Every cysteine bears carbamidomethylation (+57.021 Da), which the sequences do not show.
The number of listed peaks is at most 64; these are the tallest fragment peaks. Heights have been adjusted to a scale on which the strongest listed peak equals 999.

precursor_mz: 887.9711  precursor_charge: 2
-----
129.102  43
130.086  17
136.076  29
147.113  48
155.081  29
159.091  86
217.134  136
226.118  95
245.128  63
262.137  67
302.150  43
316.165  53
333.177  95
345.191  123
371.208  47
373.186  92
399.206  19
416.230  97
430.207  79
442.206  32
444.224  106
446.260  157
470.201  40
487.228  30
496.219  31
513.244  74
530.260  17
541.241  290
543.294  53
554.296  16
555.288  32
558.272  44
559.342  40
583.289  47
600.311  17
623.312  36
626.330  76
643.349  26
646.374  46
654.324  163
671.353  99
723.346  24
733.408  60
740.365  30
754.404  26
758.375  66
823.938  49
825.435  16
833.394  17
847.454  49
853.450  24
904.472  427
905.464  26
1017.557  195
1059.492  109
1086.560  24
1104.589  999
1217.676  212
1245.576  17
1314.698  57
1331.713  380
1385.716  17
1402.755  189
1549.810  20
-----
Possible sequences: {"AGPFANISIGNSSILADK": "99%"}
Chemical formula: C78H127N21O26; Intensity explained: 84%; Cleavages seen: 16 of 17; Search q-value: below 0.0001; Protein match: C-1-tetrahydrofolate synthase, cytoplasmic (SMACR_06300, A0A8S9A023); Protein's organism: Sordaria macrospora; Neutral mass: 1773.928 Da; Order not fixed by the main ion series: A1-G2
Ion assignments: 129.10 [y1-H2O]; 130.09 [y1-NH3]; 147.11 [y1]; 155.08 [internal-GP]; 217.13 [internal-PF-CO]; 226.12 [b3]; 245.13 [internal-PF]; 262.14 [y2]; 302.15 [internal-GPF]; 316.17 [internal-PFA]; 333.18 [y3]; 345.19 [a4]; 373.19 [b4]; 416.23 [a5]; 430.21 [internal-PFAN]; 444.22 [b5]; 446.26 [y4]; 541.24 [b6-NH3]; 543.29 [internal-PFANI]; 558.27 [b6]; 559.34 [y5]; 646.37 [y6]; 654.32 [b7-NH3]; 671.35 [b7]; 733.41 [y7]; 740.37 [b8-H2O]; 758.38 [b8]; 823.94 [y16 2+]; 847.45 [y8]; 853.45 [b9-H2O]; 904.47 [y9]; 1017.56 [y10]; 1104.59 [y11]; 1217.68 [y12]; 1314.70 [y13-NH3]; 1331.71 [y13]; 1385.72 [y14-NH3]; 1402.76 [y14]; 1549.81 [y15]

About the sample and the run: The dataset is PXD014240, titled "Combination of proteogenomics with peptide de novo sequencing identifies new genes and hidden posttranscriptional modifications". Source organism: Sordaria macrospora. Sample details: strain: R19027 (wild type); genotype: wild type; genome: PRJNA391581; material: mycelium; time: 7 days; medium: BMM liquid medium; method: trypsin digestion, pH 8. Protease for the digest: trypsin.